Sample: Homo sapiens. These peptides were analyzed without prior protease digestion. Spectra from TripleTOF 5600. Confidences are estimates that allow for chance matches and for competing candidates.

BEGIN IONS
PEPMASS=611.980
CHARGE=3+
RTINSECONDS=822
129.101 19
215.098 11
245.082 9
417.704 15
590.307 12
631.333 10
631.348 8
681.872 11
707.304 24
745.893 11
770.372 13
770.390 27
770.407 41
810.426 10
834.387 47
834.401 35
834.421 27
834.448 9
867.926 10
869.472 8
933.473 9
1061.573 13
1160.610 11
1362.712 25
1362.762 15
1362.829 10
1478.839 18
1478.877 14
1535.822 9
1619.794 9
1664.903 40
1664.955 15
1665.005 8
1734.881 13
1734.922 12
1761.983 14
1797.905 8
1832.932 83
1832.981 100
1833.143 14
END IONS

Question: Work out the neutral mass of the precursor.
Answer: Subtract 1.00728 from the m/z and multiply the result by 3: 1832.918 Da.

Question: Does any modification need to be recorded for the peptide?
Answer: Yes, specifically oxidation on M11.

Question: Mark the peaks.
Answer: y7-CH4SO (770.407) | y7 (834.401) | y12 (1362.712) | y7++ (417.704) | y9 (1061.573) | y15 (1734.881) | y5 (590.307) | b2 (215.098) | y10 (1160.610) | y12++ (681.872) | y13++ (745.893) | y14++ (810.426) | y15++ (867.926) | y14 (1619.794) | y8 (933.473) | y11++ (631.348) | y8-CH4SO (869.472)

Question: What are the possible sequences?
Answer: VDEQTTVKVPM[+15.9949]MNRLG [0.90] or VDEQTTVKVPMM[+15.9949]NRLG [0.05]

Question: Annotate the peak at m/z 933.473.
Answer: m/z 933.473 is identified as y8, representing the last 8 residues (VPMMNRLG), charge 1+.

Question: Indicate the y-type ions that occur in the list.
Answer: y5, y7, y8, y9, y10, y11, y12, y13, y14 and y15.